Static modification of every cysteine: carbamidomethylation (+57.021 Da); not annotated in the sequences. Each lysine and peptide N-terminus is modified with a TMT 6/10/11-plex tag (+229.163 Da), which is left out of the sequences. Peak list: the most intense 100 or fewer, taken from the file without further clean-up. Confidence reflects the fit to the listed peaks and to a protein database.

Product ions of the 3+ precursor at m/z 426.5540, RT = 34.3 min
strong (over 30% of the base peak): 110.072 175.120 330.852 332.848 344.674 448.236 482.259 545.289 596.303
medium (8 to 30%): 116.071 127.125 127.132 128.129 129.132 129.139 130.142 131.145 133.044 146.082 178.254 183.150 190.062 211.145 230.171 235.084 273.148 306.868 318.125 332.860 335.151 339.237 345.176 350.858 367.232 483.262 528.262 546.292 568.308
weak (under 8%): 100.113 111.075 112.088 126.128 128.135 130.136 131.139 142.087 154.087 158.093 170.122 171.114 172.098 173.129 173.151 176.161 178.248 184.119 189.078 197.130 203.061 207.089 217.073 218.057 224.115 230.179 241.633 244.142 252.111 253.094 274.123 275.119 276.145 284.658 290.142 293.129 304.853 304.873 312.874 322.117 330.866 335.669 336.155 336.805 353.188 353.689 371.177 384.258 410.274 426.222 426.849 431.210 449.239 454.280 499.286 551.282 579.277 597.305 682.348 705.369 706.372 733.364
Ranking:
1. HDNHPLCR | 99%
Mods: only the fixed ones | Elemental formula: C50[13C]4H85N18[15N]O15S | Theoretical neutral mass: 1276.6298 Da | Observed mass: 1276.640 Da
Annotated peaks: Imm-H = 110.072, Imm-H 13C = 111.075, Imm-R-NH3 = 112.088, reporter ion = 126.128, reporter ion = 127.125, reporter ion = 127.132, reporter ion = 128.129, reporter ion = 128.135, reporter ion = 129.132, reporter ion = 129.139, reporter ion = 130.136, reporter ion = 130.142, reporter ion = 131.139, reporter ion = 131.145, Imm-C(cam) = 133.044, y1-NH3 = 158.093, y1 = 175.120, PL-CO internal = 183.150, b1^2 = 184.119, PL internal = 211.145, NH-CO internal = 224.115, intact tag = 230.171, b2^2 = 241.633, NH internal = 252.111, y4^2 = 273.148, LC internal = 274.123, b3-NH3^2 = 290.142, y2-NH3 = 318.125, y2 = 335.151, y2 13C = 336.155, a1 = 339.237, b1 = 367.232, PLC internal = 371.177, y3-NH3 = 431.210, y3 = 448.236, y3 13C = 449.239, b2 = 482.259, b2 13C = 483.262, y4-NH3 = 528.262, y4 = 545.289, y4 13C = 546.292, a3 = 568.308, b3-NH3 = 579.277, b3 = 596.303, b3 13C = 597.305, y5 = 682.348, a4 = 705.369, a4 13C = 706.372, b4 = 733.364

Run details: Source species: Desulfitobacterium hafniense DCB-2. Sample conditions: strain: DCB-2; material: cells; extract: OFF-Gel peptide fraction; fraction: 10. Protein cleavage by trypsin. Fragmentation by HCD; spectra measured on Orbitrap Fusion Lumos.